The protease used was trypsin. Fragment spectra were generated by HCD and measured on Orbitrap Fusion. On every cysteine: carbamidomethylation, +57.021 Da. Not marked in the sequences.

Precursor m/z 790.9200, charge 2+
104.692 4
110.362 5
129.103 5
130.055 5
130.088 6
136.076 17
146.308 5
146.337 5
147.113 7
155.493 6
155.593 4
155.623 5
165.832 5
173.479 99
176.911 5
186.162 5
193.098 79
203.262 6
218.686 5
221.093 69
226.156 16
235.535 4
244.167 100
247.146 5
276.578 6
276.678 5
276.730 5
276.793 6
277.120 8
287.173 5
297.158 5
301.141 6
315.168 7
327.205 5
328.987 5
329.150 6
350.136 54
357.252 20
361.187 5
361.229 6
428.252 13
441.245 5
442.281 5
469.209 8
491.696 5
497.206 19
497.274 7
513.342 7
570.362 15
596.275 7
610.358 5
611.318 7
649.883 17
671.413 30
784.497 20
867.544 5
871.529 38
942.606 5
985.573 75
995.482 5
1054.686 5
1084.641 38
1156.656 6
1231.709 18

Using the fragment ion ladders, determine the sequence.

Precursor at m/z 790.9200 and 2+, hence neutral mass 1579.825 Da.

y series, C-terminal end first, starting from the mass of water plus a proton (19.018):
y1 147.113: +128.095 = K
y2 244.167: +97.054 = P
y3 357.252: +113.085 = L/I
y 513.342: +156.090 = a gap consistent with R, or G + V
y 570.362: +57.020 = G
y 671.413: +101.051 = T
y 784.497: +113.084 = L/I
y 871.529: +87.032 = S
y 985.573: +114.044 = N
y 1084.641: +99.068 = V
y 1231.709: +147.068 = F
The last y ion falls 349.12 short of MH+, which corresponds to a gap consistent with W + Y

b-ion series, N-terminus onward, starting at 1.007 (a proton):
b2 221.093: +220.086 = a gap consistent with G + Y
b3 350.136: +129.043 = E
b4 497.206: +147.070 = F
b5 596.275: +99.069 = V

Putting the steps together: (220.086 Da)EFVNSLTG(156.090 Da)LPK. This is not a full sequence. Read L as L or I.

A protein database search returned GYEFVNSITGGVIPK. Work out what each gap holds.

- GY: calculated 220.085, observed 220.086
- GV: calculated 156.090, observed 156.090
Total: 1579.825 Da calculated, 1579.825 Da from the precursor.

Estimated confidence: 99%
Peak assignments: 244.167 -> y2; 193.098 -> a2; 985.573 -> y10; 221.093 -> b2; 350.136 -> b3; 1084.641 -> y11; 871.529 -> y9; 671.413 -> y7; 784.497 -> y8; 357.252 -> y3; 497.206 -> b4; 1231.709 -> y12; 136.076 -> Imm-Y; 226.156 -> y2-H2O; 570.362 -> y6; 469.209 -> a4; 277.120 -> internal-EF; 513.342 -> y5; 596.275 -> b5; 147.113 -> y1; 315.168 -> internal-NSI; 130.088 -> y1-NH3; 361.187 -> internal-FVN; 129.103 -> y1-H2O; 327.205 -> y7-H2O 2+; 247.146 -> internal-FV; 297.158 -> internal-NSI-H2O